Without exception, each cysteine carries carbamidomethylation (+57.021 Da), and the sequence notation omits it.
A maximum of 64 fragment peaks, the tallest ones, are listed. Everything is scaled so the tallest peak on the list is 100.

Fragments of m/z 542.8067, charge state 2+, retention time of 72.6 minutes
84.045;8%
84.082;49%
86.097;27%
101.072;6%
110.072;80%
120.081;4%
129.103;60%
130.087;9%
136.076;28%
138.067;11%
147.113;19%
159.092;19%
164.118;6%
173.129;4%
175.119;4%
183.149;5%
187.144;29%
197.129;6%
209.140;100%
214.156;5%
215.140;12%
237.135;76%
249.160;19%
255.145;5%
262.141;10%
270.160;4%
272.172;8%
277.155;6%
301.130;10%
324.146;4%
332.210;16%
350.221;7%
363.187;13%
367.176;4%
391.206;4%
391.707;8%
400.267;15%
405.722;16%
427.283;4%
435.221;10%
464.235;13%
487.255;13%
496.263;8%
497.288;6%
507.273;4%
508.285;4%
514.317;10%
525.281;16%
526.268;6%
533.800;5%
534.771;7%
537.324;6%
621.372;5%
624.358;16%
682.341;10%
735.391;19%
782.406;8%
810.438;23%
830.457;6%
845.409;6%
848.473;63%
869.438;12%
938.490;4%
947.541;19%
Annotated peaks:
147.113 y1 +K
262.141 y2 +D
363.187 y3 +T
464.235 y4 +T
735.391 y7 +GTI
848.473 y8 +L
947.541 y9 +V
237.135 b2 +HV
350.221 b3 +L
508.285 b5 +GT
621.372 b6 +I
938.490 b9 +TTD
129.103 y1-H2O
130.087 y1-NH3
830.457 y8-H2O
332.210 b3-H2O
209.140 a2
533.800 parent-H2O++
187.144 int TI-CO
197.129 int TI-H2O
215.140 int TI
84.082 K-NH3 immonium
86.097 L/I immonium
110.072 H immonium
Peptide call: HVLGTITTDK [99%]
PTMs: none; Formula: C47H81N13O16; Precursor error: +5.9 ppm; Matched intensity: 64%; Bond coverage: 8 of 9; Order not fixed by the main ion series: G4-T5

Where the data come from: The sample is from Homo sapiens. The sample: material: glioblastoma cell line cells. Spectra were acquired by HCD fragmentation.